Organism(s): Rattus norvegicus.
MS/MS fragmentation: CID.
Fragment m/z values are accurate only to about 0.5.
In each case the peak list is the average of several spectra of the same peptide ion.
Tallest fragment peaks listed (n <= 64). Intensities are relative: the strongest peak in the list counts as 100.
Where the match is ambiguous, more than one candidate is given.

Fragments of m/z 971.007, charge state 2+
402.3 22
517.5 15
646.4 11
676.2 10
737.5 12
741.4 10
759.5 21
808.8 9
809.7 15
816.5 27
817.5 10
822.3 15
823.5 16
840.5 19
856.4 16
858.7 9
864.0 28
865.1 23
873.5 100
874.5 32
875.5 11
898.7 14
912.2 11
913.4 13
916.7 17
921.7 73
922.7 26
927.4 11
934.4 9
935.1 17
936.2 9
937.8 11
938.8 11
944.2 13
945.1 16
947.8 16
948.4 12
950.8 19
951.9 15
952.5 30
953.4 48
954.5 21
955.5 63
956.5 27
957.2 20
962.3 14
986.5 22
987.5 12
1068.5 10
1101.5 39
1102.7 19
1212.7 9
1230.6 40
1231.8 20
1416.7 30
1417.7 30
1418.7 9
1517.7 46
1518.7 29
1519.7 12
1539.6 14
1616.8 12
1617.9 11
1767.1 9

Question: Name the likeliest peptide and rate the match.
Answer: VPQVTWEDIGGLEDVKR (confidence 0.99)

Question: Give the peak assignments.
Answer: {"y8": 873.5, "y16^2+": 921.7, "b8": 955.5, "y13": 1517.7, "y11": 1230.6, "y10": 1101.5, "y8 13C": 874.5, "y12 13C": 1417.7, "y12": 1416.7, "y13 13C": 1518.7, "b8 13C": 956.5, "y7": 816.5, "y9": 986.5, "y3": 402.3, "y6 or y13^2+": 759.5, "y10 13C": 1102.7, "b7": 840.5, "b7-17": 823.5, "p-18^2+": 962.3, "b14": 1539.6, "y14": 1616.8, "y9 13C": 987.5, "y5": 646.4, "y14 13C": 1617.9, "y6-18": 741.4, "y7 13C": 817.5, "b9": 1068.5}